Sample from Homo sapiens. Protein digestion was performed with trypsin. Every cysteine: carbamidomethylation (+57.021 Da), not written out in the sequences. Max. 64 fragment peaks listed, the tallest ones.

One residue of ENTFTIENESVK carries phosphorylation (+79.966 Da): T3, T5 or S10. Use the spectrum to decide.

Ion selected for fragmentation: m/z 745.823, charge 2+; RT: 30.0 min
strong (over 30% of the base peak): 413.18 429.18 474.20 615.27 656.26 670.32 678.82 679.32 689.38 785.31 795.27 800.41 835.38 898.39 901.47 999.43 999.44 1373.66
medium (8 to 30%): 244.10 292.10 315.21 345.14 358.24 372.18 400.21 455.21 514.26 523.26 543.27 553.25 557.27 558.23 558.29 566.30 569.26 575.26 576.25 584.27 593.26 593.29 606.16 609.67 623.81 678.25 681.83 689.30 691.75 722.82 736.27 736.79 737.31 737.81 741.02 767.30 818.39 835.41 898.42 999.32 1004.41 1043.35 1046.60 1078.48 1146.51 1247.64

site: S10 | peptide: ENTFTIENES[+79.9663]VK. Modification at S10 explains y3 at 413.18, y6 at 785.31 and y7 at 898.39; modification at T5 does not. The fragment evidence, y6 at 785.31, y7 at 898.39 and y8 at 999.44, agrees with S10 but not with T3.

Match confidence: secure, 99%
What each peak is: 345.14 b3, 413.18 y3, 474.20 b4-H2O, 558.29 y5-H3PO4, 593.26 b5, 615.27 y10-H2O^2, 656.26 y5, 689.30 b6-NH3, 737.31 prec-NH3^2, 737.81 prec-NH3^2 isotope, 767.30 y6-H2O, 785.31 y6, 800.41 y7-H3PO4, 835.38 b7, 898.39 y7, 901.47 y8-H3PO4, 999.44 y8, 1078.48 b9, 1146.51 y9